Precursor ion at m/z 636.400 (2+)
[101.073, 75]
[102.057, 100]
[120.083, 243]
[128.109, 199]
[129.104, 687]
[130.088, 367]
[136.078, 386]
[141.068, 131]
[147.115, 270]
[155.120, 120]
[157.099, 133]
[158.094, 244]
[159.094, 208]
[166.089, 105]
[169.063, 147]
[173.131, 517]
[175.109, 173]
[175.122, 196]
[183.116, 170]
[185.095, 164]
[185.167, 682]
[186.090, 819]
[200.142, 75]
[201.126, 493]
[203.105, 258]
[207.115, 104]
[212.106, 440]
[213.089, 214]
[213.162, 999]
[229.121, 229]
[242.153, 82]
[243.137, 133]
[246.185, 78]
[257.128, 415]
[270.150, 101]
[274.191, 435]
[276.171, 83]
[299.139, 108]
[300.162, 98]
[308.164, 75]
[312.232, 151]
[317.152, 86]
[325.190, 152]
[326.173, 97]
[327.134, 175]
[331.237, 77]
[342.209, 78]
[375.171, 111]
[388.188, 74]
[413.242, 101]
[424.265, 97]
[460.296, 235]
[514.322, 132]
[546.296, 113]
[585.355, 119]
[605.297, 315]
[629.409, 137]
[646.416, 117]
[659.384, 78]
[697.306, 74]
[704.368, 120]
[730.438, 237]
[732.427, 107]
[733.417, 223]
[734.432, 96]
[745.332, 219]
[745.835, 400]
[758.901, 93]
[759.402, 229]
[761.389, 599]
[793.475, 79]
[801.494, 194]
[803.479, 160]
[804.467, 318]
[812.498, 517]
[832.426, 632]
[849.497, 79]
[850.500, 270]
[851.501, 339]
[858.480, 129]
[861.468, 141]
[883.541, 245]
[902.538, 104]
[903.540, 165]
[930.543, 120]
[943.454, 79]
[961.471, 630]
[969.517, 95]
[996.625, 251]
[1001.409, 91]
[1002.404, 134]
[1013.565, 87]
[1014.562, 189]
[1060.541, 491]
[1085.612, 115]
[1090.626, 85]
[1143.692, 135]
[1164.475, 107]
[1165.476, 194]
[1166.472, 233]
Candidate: KFLAPGVVAIEK
P(correct): 90%
Next best: nothing close
Modified residues: none; Calculated monoisotopic mass: 1270.7649 Da; Cleavages seen: 7 of 11; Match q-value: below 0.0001; Measured neutral mass: 1270.785 Da; Order not shown by the fragments: L3-A4, P5-V8
Annotation: 120.08 is imm F, 129.10 is y1-H2O, 130.09 is y1-NH3, 147.12 is y1, 276.17 is b2, 460.30 is b4, 812.50 is b8, 883.54 is b9, 996.63 is b10, 1143.69 is y11

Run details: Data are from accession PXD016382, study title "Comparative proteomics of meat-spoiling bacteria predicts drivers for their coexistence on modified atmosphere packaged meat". The sample: material: bacterial cells; medium: meat simulation medium; time: exponential growth phase. Proteins were subjected to digestion with trypsin. Mass spectrometer Q Exactive HF-X, fragmentation HCD.